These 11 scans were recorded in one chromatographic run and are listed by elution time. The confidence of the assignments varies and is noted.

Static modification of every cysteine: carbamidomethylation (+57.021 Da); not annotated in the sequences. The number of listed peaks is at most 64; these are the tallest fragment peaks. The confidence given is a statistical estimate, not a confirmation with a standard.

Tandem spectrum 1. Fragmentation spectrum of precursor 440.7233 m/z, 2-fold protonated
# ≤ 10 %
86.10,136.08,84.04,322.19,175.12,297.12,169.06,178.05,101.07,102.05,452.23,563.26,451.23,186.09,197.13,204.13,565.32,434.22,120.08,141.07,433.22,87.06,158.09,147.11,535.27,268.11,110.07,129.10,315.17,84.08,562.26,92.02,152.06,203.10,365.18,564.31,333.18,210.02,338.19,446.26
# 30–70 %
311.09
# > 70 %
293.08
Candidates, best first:
1. DGYVLEGK - 70%
Annotation:
  84.04 imm. E-18
  84.08 imm. K-17
  86.10 imm. L/I
  102.05 imm. E
  129.10 y1-18
  136.08 imm. Y
  147.11 y1
  204.13 y2
  315.17 y3-18
  333.18 y3
  446.26 y4

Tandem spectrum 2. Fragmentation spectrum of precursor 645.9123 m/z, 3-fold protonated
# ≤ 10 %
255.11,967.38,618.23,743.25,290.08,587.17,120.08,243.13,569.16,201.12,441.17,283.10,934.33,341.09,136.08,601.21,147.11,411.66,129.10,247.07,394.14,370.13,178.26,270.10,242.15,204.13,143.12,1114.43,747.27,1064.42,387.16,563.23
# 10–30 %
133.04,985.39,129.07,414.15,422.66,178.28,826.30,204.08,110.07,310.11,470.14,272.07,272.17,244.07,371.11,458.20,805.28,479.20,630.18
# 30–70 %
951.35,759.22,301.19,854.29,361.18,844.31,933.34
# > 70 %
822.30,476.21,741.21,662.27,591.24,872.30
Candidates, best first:
1. ECCHGDLLECADDRAD - 99%
Modifications: only the fixed ones
Share of listed intensity explained: 73%
Annotation:
  110.07 imm. H
  133.04 imm. C(cam)
  243.13 internal LE
  272.07 b2-18
  290.08 b2
  310.11 internal HGD
  361.18 y3
  371.11 b6-18^2
  387.16 internal DDR
  411.66 y7^2
  458.20 y4-18
  470.14 internal CHGD
  476.21 y4
  569.16 b4-18
  587.17 b4
  591.24 y5
  662.27 y6
  741.21 b6-18
  759.22 b6
  805.28 y7-17
  822.30 y7
  844.31 a7
  854.29 b7-18
  872.30 b7
  933.34 y8-18
  934.33 y8-17
  951.35 y8
  967.38 b8-18
  985.39 b8
  1114.43 b9

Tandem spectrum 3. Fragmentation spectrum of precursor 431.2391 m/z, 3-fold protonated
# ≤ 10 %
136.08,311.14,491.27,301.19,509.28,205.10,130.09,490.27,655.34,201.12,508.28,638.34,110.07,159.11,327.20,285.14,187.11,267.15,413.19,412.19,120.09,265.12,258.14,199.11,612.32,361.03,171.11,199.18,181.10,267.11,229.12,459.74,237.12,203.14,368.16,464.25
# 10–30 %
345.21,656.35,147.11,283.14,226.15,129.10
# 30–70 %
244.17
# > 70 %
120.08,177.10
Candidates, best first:
1. ILFHETLYQK - 45%
Annotation:
  110.07 imm. H
  120.08 imm. F
  129.10 y1-18
  130.09 y1-17
  136.08 imm. Y
  147.11 y1
  199.18 a2
  258.14 y2-17
  368.16 internal HET
  459.74 y7^2
  509.28 b8^2

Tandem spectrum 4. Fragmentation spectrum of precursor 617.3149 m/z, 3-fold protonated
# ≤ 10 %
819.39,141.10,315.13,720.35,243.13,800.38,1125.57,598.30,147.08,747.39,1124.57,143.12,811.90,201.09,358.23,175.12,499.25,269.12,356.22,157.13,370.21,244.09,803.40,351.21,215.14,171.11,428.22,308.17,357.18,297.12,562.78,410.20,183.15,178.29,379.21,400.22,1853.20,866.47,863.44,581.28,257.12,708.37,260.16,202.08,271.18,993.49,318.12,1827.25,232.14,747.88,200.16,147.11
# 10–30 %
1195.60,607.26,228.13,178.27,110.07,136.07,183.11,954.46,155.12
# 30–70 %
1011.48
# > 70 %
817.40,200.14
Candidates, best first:
1. NIEGGAIALGHPLGASGCR - 99%
Modifications: only the fixed ones
Share of listed intensity explained: 67%
Source protein: Acetyl-CoA acetyltransferase, cytosolic (ACAT2, Q9BWD1)
Species: Homo sapiens
Annotation:
  110.07 imm. H
  143.12 internal LG-28
  171.11 internal LG
  175.12 y1
  200.14 a2
  215.14 internal IE-28
  228.13 b2
  243.13 internal IE
  244.09 internal EGG
  308.17 internal LGH
  315.13 internal EGGA
  318.12 y2-17
  357.18 b3
  379.21 internal ALGH
  562.78 y11^2
  598.30 y12^2
  607.26 y6
  708.37 b8-18
  720.35 y7
  747.39 y16^2
  800.38 y8-17
  803.40 y17-17^2
  811.90 y17^2
  817.40 y8
  954.46 y9
  1011.48 y10
  1124.57 y11
  1125.57 y11+i
  1195.60 y12

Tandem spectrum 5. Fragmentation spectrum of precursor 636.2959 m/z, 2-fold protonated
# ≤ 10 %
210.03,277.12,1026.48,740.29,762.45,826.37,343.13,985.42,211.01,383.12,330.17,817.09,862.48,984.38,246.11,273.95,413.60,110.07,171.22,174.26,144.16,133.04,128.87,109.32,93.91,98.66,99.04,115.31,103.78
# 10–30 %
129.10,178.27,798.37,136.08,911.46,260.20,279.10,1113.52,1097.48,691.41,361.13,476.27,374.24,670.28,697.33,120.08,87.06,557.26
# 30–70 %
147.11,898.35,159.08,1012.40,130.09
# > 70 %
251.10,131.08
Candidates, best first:
1. SASDLTWDNLK + a sodium ion in place of a proton (+21.982 Da) (site open) - 90%
Source protein: Serotransferrin (TF, P02787)
Species: Homo sapiens
Annotation:
  87.06 imm. N
  129.10 y1-18
  130.09 y1-17
  131.08 a2
  147.11 y1
  159.08 b2
  246.11 b3
  260.20 y2
  330.17 internal DLT
  343.13 b4-18
  361.13 b4
  374.24 y3
  557.26 y9^2
  697.33 y5
  798.37 y6
  898.35 b8
  911.46 y7
  1012.40 b9
  1026.48 y8
  1113.52 y9

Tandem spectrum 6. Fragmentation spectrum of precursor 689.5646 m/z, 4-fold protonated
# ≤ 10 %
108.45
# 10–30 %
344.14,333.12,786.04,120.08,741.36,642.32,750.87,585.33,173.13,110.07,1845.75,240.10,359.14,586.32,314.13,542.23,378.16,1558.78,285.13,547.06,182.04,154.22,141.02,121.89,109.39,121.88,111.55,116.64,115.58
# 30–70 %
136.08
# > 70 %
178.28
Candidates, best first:
1. FHVHEFGDNTAGCTSAGPHFNPLSR - 60%
Annotation:
  110.07 imm. H
  120.08 imm. F
  285.13 b2
  542.23 b9^2
  586.32 y5
  642.32 y12^2
  750.87 y14^2

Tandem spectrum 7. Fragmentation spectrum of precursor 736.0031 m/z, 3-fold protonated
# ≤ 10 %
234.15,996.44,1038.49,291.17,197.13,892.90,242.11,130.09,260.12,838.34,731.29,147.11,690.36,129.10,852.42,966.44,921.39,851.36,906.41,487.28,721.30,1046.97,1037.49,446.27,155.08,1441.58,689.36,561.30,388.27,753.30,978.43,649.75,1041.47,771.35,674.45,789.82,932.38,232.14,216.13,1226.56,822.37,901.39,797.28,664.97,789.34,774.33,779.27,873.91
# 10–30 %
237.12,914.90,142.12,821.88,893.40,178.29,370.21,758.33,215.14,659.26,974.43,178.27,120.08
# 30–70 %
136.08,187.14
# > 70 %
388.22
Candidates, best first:
1. ITYGETGGNSPVQEFTVPGSK with a calcium ion in place of two protons (+37.947 Da); the site is not settled - 90%
Source protein: Fibronectin (FN1, P02751)
Species: Homo sapiens
Annotation:
  120.08 imm. F
  129.10 y1-18
  130.09 y1-17
  136.08 imm. Y
  147.11 y1
  155.08 internal PG
  187.14 a2
  197.13 b2-18
  215.14 b2
  216.13 y2-18
  234.15 y2
  242.11 internal PGS
  291.17 y3
  370.21 y4-18
  388.22 y4
  487.28 y5
  771.35 y15^2
  821.88 y16^2
  893.40 b9
  914.90 y18^2
  996.44 y19^2
  1046.97 y20^2
  1226.56 y11

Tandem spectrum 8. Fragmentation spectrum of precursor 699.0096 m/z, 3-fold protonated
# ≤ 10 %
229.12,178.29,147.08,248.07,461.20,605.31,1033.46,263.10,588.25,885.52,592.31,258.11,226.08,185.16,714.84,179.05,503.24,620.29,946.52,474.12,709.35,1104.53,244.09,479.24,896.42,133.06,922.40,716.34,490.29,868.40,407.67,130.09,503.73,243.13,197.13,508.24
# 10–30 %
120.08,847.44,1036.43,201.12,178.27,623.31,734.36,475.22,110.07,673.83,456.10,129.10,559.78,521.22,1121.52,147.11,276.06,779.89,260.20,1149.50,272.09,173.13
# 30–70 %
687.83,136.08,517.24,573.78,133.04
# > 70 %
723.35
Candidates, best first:
1. VENQENVSNLVIEDTELK plus a sodium ion in place of a proton (+21.982 Da), site not determined - 90%
Source protein: Adenylyl cyclase-associated protein 1 (CAP1, Q01518)
Species: Homo sapiens
Annotation:
  129.10 y1-18
  130.09 y1-17
  147.11 y1
  201.12 a2
  229.12 b2
  260.20 y2
  490.29 y4
  605.31 y5
  716.34 y6-18
  734.36 y6
  847.44 y7
  922.40 b8
  946.52 y8
  1036.43 b9
  1121.52 a10
  1149.50 b10

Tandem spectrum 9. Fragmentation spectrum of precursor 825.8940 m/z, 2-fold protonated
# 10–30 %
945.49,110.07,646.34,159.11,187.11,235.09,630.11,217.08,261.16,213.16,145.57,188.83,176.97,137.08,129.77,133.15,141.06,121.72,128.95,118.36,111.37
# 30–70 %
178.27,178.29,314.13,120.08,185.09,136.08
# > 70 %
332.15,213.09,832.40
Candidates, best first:
1. LFTFHADICTLPDT - 90%
Modifications: only the fixed ones
Share of listed intensity explained: 57%
Source protein: Albumin (ALB, P02769)
Species: Bos taurus
Annotation:
  110.07 imm. H
  120.08 imm. F
  185.09 internal PD-28
  213.09 internal PD
  217.08 y2-18
  235.09 y2
  261.16 b2
  314.13 y3-18
  332.15 y3
  646.34 b5
  832.40 b7
  945.49 b8

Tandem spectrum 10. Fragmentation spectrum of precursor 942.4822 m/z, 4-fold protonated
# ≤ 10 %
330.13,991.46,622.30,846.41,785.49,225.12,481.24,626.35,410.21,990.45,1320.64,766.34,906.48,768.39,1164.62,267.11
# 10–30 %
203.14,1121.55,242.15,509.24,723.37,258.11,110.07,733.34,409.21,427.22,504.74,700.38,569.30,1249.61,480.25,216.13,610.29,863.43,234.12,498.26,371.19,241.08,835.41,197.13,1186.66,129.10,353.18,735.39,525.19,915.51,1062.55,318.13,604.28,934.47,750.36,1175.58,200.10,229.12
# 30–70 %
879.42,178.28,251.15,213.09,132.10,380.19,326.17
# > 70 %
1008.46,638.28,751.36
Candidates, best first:
1. LHEEEIQELQAQIQEQHVQIDVDVSKPDLTAAL - 90%
Modifications: none
Share of listed intensity explained: 72%
Source protein: Vimentin (VIM, P08670)
Species: Homo sapiens
Annotation:
  110.07 imm. H
  132.10 y1
  200.10 internal QA
  203.14 y2
  213.09 internal PD
  216.13 internal SK
  229.12 internal ID
  242.15 internal IQ
  251.15 b2
  258.11 internal QE
  267.11 internal HE
  326.17 internal PDL
  330.13 internal DVD
  353.18 internal EIQ-18
  371.19 internal EIQ
  380.19 b3
  427.22 internal PDLT
  481.24 a4
  498.26 internal PDLTA
  504.74 b8^2
  509.24 b4
  525.19 internal HEEE
  569.30 internal PDLTAA
  610.29 a5
  638.28 b5
  700.38 y7
  723.37 a6
  751.36 b6
  879.42 b7
  915.51 y9
  990.45 b8-18
  991.46 b8-18+i
  1008.46 b8
  1121.55 b9
  1249.61 b10
  1320.64 b11

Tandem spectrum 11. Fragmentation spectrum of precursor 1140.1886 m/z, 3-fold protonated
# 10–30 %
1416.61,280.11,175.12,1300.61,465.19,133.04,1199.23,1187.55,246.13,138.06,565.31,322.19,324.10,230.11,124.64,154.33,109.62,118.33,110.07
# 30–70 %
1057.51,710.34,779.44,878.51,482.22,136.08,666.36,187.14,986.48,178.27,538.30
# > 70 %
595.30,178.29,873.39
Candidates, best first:
1. TLSVHQLVENTDETYCIDNEALYDICFR - 90%
Modifications: only the fixed ones
Share of listed intensity explained: 68%
Annotation:
  110.07 imm. H
  133.04 imm. C(cam)
  136.08 imm. Y
  175.12 y1
  187.14 a2
  322.19 y2
  324.10 internal YC
  465.19 y3-17
  482.22 y3
  538.30 b5
  595.30 y4
  666.36 b6
  710.34 y5
  779.44 b7
  873.39 y6
  878.51 b8
  986.48 y7
  1057.51 y8
  1300.61 y10

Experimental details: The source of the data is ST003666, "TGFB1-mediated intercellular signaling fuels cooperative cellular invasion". The sample analysed here came from Homo sapiens. Conditioned media from leader and follower cultures; label-free LC-MS/MS proteomics on Orbitrap Fusion Lumos, searched against human UniProtKB/Swiss-Prot. The sample: material: conditioned medium; strain: leader subpopulation. Protease used: trypsin. The mass spectrometer used was Thermo Orbitrap Fusion Lumos Tribrid, with HCD as the fragmentation method.